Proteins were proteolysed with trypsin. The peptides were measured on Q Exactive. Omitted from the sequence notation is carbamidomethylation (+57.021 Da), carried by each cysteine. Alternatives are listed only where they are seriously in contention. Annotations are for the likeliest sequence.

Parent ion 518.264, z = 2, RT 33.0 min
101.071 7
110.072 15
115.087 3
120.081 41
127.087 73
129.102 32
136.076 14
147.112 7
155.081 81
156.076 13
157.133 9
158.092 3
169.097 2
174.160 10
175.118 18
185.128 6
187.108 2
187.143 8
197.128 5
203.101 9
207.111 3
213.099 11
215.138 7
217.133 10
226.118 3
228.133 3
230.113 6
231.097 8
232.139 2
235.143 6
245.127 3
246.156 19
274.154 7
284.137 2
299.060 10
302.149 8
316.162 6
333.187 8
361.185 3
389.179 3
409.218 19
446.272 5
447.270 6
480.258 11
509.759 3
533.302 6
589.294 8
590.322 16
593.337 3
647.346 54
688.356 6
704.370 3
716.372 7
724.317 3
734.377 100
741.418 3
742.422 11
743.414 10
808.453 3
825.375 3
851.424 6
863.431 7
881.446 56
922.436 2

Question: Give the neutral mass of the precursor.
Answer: 1034.513 Da, obtained as 2 × (m/z − 1.00728).

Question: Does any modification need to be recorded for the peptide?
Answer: No.

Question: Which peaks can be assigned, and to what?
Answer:
mz,ion
175.118,y1 +R
333.187,y3 +GT
446.272,y4 +I
533.302,y5 +S
590.322,y6 +G
647.346,y7 +G
734.377,y8 +S
881.446,y9 +F
155.081,b2 +GP
302.149,b3 +F
389.179,b4 +S
158.092,y1-NH3
316.162,y3-NH3
716.372,y8-H2O
863.431,y9-H2O
284.137,b3-H2O
127.087,a2
274.154,a3
361.185,a4
217.133,internal-PF-CO
245.127,internal-PF
120.081,Imm-F

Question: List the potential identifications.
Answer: GPFSGGSIGTR 99%

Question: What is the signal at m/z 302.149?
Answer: m/z 302.149 is due to b3, that is, the first 3 residues (GPF), charge 1+.